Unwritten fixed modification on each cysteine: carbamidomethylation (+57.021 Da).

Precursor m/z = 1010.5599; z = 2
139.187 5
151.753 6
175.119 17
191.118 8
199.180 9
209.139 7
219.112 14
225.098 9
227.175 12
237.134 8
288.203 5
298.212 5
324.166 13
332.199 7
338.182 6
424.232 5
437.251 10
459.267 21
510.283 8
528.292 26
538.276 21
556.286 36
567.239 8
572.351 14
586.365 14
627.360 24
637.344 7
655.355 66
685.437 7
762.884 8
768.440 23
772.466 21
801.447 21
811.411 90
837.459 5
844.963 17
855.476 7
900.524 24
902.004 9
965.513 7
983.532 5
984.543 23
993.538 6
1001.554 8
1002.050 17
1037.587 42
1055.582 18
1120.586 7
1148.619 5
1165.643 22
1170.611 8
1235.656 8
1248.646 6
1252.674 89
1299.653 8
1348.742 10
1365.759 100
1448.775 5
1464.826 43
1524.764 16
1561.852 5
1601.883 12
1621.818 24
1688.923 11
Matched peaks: 175.119 y1, 288.203 y2, 459.267 y4, 572.351 y5, 685.437 y6, 772.466 y7, 900.524 y8, 1037.587 y9, 1165.643 y10, 1252.674 y11, 1365.759 y12, 1464.826 y13, 1601.883 y14, 801.447 y14^2, 1688.923 y15, 844.963 y15^2, 219.112 b2, 332.199 b3, 556.286 b5, 655.355 b6, 768.440 b7, 855.476 b8, 983.532 b9, 1120.586 b10, 1248.646 b11, 1448.775 b13, 1561.852 b14, 1148.619 y10-17, 1235.656 y11-17, 1348.742 y12-17, 538.276 b5-18, 637.344 b6-18, 837.459 b8-18, 965.513 b9-18, 191.118 a2, 528.292 a5, 627.360 a6, 1001.554 p-18^2, 1002.050 p-17^2, 199.180 LL-28 internal, 209.139 HV-28 internal, 225.098 SH internal, 227.175 LL internal, 237.134 HV internal, 324.166 SHV internal, 338.182 LSH internal, 437.251 LSHV internal
Proposed peptides:
  AFLSHVISQHQSLLGNIR (99%)
Mods: none
Molecular formula: C90H146N28O25
Theoretical neutral mass: 2019.1014 Da
Error: +1.9 ppm
Explained intensity: 77%
Bond coverage: 15 of 17
Protein: ATP synthase F(1) complex subunit alpha, mitochondrial (Atp5f1a, Q03265)
Protein's organism: Mus musculus
Specificity: one end was not made by the enzyme
Residues whose order the peaks leave open: A1-F2, G15-N16

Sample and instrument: Biological source: Mus musculus. Conditions of this sample: genotype: wild type. The protease here was trypsin. Note that the data were acquired on Q Exactive Plus with HCD fragmentation.